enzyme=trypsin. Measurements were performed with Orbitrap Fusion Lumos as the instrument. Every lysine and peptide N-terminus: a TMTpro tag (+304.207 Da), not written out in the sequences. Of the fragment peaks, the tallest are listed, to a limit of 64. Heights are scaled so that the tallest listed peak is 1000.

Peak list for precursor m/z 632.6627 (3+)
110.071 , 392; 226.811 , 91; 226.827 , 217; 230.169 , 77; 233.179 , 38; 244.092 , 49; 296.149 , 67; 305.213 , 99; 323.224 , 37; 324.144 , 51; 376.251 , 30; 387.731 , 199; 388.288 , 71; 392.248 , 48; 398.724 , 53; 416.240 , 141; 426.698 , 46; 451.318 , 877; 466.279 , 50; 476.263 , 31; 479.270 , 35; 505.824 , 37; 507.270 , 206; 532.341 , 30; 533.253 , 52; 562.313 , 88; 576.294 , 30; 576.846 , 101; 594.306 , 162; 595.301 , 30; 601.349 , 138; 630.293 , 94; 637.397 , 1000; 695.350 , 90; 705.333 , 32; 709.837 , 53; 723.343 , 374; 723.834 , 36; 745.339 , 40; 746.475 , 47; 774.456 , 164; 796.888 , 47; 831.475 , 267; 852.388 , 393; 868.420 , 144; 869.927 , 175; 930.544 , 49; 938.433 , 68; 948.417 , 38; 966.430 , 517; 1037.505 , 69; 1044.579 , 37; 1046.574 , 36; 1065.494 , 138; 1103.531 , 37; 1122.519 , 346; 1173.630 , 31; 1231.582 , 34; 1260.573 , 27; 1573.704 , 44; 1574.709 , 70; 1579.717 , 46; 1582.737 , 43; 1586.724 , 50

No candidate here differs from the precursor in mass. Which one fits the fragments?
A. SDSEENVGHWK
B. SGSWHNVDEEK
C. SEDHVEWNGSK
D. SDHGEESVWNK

Chosen: A (SDSEENVGHWK).

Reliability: 99%
Labelled peaks: 110.07 imm(H) | 244.09 int EN | 296.15 int HW-CO | 305.21 tag ion | 324.14 int HW | 387.73 y3²⁺ | 392.25 b1 | 416.24 y4²⁺ | 451.32 y1 | 507.27 b2 | 576.29 b3-H2O | 594.31 b3 | 630.29 b9²⁺ | 637.40 y2 | 695.35 y9²⁺ | 705.33 b4-H2O | 723.34 b4 | 774.46 y3 | 831.48 y4 | 852.39 b5 | 930.54 y5 | 938.43 a6 | 948.42 b6-H2O | 966.43 b6 | 1037.51 a7 | 1044.58 y6 | 1065.49 b7 | 1122.52 b8 | 1173.63 y7